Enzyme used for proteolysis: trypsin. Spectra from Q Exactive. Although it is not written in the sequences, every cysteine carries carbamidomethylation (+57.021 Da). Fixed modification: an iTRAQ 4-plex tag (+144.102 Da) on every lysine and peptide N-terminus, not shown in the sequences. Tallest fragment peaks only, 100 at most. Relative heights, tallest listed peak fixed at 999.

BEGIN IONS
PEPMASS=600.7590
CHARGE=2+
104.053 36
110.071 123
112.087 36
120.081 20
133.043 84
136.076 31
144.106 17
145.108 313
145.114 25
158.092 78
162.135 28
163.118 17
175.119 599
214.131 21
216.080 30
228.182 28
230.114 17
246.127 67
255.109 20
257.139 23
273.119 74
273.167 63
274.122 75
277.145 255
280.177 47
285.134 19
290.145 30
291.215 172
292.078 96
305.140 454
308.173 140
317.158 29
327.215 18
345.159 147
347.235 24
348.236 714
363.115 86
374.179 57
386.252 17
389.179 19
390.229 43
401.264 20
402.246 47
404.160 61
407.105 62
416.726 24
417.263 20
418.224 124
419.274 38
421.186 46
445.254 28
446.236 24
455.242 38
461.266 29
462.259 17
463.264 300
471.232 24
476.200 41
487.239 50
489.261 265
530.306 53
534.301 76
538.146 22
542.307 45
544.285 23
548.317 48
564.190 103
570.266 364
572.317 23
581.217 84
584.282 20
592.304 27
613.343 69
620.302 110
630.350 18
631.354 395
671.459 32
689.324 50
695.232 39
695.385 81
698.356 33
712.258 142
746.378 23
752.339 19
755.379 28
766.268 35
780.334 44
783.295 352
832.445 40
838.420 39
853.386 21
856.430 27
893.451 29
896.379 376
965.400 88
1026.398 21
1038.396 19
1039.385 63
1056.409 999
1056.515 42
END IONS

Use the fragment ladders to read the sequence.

Given a precursor m/z of 600.7590 and a charge of 2+, the neutral mass equals 1199.503 Da.

The y-ion series, read from the C-terminus, with a start of 19.018 (water plus a proton):
y1 175.119: +156.101 = R
y2 290.145: +115.026 = D
y3 421.186: +131.041 = M
y4 581.217: +160.031 = C(+57.02)
y5 712.258: +131.041 = M
y6 783.295: +71.037 = A
y7 896.379: +113.084 = L/I
Subtract the last y ion from the whole peptide (MH+): 304.13 = C(+57.02) with the terminal +144.10

b series read N-terminus first; origin at a proton (1.007):
b1 305.140: +304.133 = C(+57.02) with the terminal +144.10
b2 418.224: +113.084 = L/I
b3 489.261: +71.037 = A
b4 620.302: +131.041 = M
b5 780.334: +160.032 = C(+57.02)
b7 1026.398: +246.064 = a mass that would fit D + M
From: last b ion; to: whole peptide (MH+ - H2O); difference: 156.10 = R

Matched peptide: CIAMCMDR. Calculated mass: 1199.504 Da. The steps do not tell L from I, so the letters chosen there are not shown by the ladders.

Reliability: 99%
Identified fragments:
- immonium M, 104.05
- immonium R-NH3, 112.09
- immonium C(cam), 133.04
- intact tag, 145.11
- y1-NH3, 158.09
- y1, 175.12
- y2-NH3, 273.12
- a1, 277.15
- y2, 290.15
- b1, 305.14
- internal-AMC, 363.12
- a2, 390.23
- y3-NH3, 404.16
- internal-CMD, 407.11
- b2, 418.22
- y3, 421.19
- a3, 461.27
- internal-IAMC, 476.20
- b3, 489.26
- internal-MCMD, 538.15
- y4-NH3, 564.19
- y4, 581.22
- a4, 592.30
- b4, 620.30
- y5-NH3, 695.23
- y5, 712.26
- a5, 752.34
- y6-NH3, 766.27
- b5, 780.33
- y6, 783.30
- y7, 896.38
- b7, 1026.40